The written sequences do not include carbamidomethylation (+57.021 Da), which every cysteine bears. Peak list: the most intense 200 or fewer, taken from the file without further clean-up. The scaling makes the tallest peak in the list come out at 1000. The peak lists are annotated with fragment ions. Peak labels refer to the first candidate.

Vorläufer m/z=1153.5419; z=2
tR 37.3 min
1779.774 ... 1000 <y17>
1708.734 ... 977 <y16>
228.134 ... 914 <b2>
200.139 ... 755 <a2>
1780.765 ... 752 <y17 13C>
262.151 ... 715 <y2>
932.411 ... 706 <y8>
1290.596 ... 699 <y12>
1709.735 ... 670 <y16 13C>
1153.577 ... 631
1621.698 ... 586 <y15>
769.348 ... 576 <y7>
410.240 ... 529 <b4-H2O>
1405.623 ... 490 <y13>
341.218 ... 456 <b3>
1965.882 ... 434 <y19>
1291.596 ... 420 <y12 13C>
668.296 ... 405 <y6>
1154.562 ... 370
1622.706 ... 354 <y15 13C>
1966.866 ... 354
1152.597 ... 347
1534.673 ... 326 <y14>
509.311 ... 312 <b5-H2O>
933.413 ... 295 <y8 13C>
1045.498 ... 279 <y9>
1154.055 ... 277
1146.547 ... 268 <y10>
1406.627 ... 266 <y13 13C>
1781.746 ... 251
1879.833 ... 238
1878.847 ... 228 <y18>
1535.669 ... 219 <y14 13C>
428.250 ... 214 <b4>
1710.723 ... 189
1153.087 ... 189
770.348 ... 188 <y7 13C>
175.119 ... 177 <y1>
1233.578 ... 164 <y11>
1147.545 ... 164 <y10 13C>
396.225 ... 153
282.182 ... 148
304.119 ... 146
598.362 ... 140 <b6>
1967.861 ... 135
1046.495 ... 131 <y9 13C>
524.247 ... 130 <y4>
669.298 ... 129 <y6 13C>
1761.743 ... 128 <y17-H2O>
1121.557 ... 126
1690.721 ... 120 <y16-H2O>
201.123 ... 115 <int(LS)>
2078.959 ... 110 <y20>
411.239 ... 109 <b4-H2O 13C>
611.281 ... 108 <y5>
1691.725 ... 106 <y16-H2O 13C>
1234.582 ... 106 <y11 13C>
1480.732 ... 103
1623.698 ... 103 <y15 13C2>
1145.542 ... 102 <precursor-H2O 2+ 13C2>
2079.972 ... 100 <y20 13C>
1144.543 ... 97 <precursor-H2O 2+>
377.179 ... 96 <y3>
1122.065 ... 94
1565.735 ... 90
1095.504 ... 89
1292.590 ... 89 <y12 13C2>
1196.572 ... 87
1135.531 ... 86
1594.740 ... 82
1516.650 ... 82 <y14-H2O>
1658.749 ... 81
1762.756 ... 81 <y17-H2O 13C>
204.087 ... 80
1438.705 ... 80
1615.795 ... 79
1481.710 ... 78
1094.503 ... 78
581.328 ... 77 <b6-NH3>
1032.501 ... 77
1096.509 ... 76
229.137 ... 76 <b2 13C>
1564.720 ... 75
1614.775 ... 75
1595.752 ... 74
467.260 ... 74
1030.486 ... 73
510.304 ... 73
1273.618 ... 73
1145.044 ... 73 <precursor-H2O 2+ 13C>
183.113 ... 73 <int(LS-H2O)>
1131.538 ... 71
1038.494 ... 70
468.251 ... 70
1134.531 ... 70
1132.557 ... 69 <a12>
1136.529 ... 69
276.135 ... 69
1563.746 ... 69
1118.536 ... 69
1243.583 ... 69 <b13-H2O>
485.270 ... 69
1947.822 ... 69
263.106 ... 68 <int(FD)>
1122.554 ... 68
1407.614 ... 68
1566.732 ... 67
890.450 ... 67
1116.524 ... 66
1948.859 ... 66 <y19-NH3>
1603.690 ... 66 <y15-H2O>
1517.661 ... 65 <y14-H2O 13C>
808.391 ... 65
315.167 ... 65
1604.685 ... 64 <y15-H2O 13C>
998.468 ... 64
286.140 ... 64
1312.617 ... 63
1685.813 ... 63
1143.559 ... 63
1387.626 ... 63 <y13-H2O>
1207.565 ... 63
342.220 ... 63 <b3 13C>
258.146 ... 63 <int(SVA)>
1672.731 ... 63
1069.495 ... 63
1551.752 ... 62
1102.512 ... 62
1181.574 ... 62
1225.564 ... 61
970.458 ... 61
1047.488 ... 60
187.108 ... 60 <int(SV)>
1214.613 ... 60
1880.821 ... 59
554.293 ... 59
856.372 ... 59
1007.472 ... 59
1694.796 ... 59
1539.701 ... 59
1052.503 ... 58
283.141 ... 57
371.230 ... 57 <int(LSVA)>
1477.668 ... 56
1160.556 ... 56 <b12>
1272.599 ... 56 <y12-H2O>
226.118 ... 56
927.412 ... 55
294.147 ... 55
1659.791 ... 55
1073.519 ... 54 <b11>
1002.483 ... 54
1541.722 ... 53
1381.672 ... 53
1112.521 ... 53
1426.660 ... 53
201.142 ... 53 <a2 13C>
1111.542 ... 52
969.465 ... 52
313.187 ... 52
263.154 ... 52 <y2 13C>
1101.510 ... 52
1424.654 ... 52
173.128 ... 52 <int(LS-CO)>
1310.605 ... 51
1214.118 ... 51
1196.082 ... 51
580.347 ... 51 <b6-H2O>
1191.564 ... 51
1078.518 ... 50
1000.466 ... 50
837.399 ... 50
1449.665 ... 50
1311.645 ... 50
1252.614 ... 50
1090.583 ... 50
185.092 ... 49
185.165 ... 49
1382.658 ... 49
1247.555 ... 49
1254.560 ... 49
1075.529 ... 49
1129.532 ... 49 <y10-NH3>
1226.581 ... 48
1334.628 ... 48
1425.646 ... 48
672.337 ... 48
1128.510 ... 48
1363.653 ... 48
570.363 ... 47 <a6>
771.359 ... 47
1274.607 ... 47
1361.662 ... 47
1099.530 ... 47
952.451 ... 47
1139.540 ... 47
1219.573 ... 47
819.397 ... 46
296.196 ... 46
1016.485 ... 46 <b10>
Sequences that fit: {"NILSVASSEDGSTLYTGSFDSR": "near certain"}
Formula: C97H152N26O39; Theoretical neutral mass: 2305.0710 Da; Mass error: -0.8 ppm; Cleavages seen: 20 of 21; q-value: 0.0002; Precursor neutral mass: 2305.069 Da; Order taken from the database: N1-I2

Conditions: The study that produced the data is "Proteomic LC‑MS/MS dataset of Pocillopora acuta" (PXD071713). Biological source: Pocillopora acuta. Recorded for this sample: material: whole larvae (pool of 10); time: stage 4 settler. Protease used: trypsin. Recorded with HCD fragmentation (instrument: Q Exactive HF).